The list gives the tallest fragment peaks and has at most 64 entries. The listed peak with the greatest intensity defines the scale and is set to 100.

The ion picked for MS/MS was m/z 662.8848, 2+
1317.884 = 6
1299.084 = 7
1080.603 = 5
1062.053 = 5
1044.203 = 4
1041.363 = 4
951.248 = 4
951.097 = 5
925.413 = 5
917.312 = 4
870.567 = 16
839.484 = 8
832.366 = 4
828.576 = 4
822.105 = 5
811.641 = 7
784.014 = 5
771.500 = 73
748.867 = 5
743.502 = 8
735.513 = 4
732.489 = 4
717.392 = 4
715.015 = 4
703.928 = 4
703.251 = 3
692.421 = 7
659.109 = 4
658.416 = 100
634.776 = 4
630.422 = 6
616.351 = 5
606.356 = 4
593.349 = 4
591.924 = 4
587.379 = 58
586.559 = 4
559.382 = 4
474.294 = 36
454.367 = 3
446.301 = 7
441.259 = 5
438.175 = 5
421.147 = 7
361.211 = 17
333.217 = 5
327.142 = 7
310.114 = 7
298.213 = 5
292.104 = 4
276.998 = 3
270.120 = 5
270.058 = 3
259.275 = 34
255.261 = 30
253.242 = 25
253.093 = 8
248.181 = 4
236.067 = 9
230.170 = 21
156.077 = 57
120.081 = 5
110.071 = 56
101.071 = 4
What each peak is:
y1	156.077
y2	270.120
y3	327.142
b1	361.211
b2	474.294
b3	587.379
b4	658.416
b5	771.500
b6	870.567
y2-NH3	253.093
y3-NH3	310.114
y4-NH3	438.175
a1	333.217
a2	446.301
a3	559.382
a4	630.422
a5	743.502
internal LLA	298.213
imm(Q)	101.071
imm(H)	110.071
intact tag	230.170
Peptide matches:
* (+229.16)-MLLALVQGNH	99%
Molecular formula: C56[13C]4H102N15[15N]O15S
Mass error: +1.1 ppm
Explained intensity: 64%
Cleavages seen: 9 of 9
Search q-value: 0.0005
From protein: Annexin (MGAL_10B044679, A0A8B6DAC4)
Position in protein: 297-306
Protein's organism: Mytilus galloprovincialis
Measured neutral mass: 1323.755 Da
Residues whose order the peaks leave open: none

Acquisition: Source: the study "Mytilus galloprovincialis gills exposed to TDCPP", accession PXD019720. The analysed material came from Mytilus galloprovincialis. Sample conditions: run type: fraction series; material: gills; mixed conditions: control, solvent control (acetone) and TDCPP 10 µg/L at 7 and 28 days; extract: high pH reversed-phase peptide fraction; fraction: fraction 8. The peptides result from digestion with trypsin. MS/MS acquired on LTQ Orbitrap Elite.